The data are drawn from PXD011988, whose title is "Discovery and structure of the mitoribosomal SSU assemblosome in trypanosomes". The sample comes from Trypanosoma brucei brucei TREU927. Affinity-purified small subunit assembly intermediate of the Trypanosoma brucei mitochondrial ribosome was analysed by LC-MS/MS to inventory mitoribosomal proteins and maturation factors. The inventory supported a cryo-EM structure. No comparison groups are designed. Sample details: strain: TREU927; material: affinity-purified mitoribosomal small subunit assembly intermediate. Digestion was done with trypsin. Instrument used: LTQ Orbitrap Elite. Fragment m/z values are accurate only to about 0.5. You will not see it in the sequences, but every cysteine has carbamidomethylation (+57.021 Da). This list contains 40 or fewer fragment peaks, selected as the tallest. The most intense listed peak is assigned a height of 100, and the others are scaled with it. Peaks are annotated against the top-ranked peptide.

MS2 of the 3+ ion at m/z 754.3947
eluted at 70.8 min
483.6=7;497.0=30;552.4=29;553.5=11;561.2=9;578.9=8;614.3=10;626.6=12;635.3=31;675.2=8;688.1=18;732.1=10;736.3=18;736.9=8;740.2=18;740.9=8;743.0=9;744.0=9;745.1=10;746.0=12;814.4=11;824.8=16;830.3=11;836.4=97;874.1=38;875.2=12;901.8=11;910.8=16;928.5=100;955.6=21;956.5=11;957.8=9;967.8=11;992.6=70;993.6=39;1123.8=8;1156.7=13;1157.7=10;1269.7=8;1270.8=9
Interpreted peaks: 635.3 is y5; 992.6 is y8 +PFL; 497.0 is y8++; 688.1 is y12++; 824.8 is y15++ +GSE; 910.8 is y17++ +AT; 614.3 is b6; 1156.7 is b12; 578.9 is b12++; 1269.7 is b13 +L; 814.4 is b16++ +PFL; 483.6 is b10-H2O++; 626.6 is b13-H2O++; 675.2 is b14-H2O++; 1157.7 is b12 iso1
Candidate: NTIIATGSEPTALPFLPFDEK
How sure: 90%
Next best: n/a
Modified residues: none | Formula: C104H161N23O33 | Calculated monoisotopic mass: 2260.1627 Da | Cleavages seen: 6 of 20